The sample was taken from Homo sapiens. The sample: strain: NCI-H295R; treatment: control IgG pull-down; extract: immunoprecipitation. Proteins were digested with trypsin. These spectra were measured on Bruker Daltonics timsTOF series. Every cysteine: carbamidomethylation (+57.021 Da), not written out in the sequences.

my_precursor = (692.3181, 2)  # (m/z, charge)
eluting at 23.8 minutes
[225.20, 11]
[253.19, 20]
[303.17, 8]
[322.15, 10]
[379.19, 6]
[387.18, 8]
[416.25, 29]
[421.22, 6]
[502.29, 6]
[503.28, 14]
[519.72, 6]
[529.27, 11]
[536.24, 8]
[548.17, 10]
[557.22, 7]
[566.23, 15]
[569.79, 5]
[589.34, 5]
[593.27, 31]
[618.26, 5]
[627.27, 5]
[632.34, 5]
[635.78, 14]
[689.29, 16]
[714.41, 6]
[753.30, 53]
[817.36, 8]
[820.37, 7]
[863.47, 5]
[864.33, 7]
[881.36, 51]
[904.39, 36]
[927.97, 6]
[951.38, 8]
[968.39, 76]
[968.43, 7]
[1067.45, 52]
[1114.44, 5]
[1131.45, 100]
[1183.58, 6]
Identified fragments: 322.15 -> y(2); 421.22 -> y(3); 536.24 -> y(4); 593.27 -> y(5); 753.30 -> y(6); 881.36 -> y(7); 968.39 -> y(8); 1131.45 -> y(9); 566.23 -> y(9)^2+; 253.19 -> b(2); 416.25 -> b(3); 503.28 -> b(4); 529.27 -> y(5)-CH4SO; 864.33 -> y(7)-NH3; 904.39 -> y(8)-CH4SO; 1067.45 -> y(9)-CH4SO; 1114.44 -> y(9)-NH3; 557.22 -> y(9)-H2O^2+; 225.20 -> a(2)
Leading candidate: [Delta:H(2)C(2)]-ILYSQCGDVM[Oxidation]R - leaning, 80%